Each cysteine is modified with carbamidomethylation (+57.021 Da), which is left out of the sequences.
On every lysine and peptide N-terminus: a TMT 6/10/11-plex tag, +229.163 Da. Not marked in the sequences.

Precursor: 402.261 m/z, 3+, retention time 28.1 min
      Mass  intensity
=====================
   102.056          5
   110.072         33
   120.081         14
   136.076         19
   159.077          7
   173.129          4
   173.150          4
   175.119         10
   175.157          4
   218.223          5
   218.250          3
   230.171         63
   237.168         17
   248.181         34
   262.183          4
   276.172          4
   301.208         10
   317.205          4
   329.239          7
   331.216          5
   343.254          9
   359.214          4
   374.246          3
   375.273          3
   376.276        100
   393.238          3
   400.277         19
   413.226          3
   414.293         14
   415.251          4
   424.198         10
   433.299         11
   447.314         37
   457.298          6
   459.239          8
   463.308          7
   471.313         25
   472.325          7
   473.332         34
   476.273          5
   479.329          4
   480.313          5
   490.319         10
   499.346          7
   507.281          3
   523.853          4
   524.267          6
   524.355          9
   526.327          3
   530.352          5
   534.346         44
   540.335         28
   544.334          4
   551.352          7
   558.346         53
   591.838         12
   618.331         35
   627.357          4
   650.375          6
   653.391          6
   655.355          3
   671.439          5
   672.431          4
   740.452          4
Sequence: AVASLSAK - 0.99
Elemental formula: C48[13C]8H99N11[15N]2O15
Theoretical neutral mass: 1203.7593 Da
Cleavages seen: 7 of 7
Protein match: Nucleoprotein TPR (Tpr, F1MA98)
Taxon: Rattus norvegicus
Stretches of unproven order: none
Annotation: 376.276 [y1] | 447.314 [y2] | 534.346 [y3] | 301.208 [b1] | 400.277 [b2] | 471.313 [b3] | 558.346 [b4] | 540.335 [b4-H2O] | 740.452 [b6-H2O] | 530.352 [a4] | 230.171 [cleaved tag]

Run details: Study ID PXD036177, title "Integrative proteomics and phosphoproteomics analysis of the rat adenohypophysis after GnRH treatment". Organism(s): Rattus norvegicus. Experimental condition: material: adenohypophysis; multiplexed conditions: negative control and GnRH (gonadorelin) treated. The sample was digested using trypsin. Acquired on Q Exactive HF with HCD.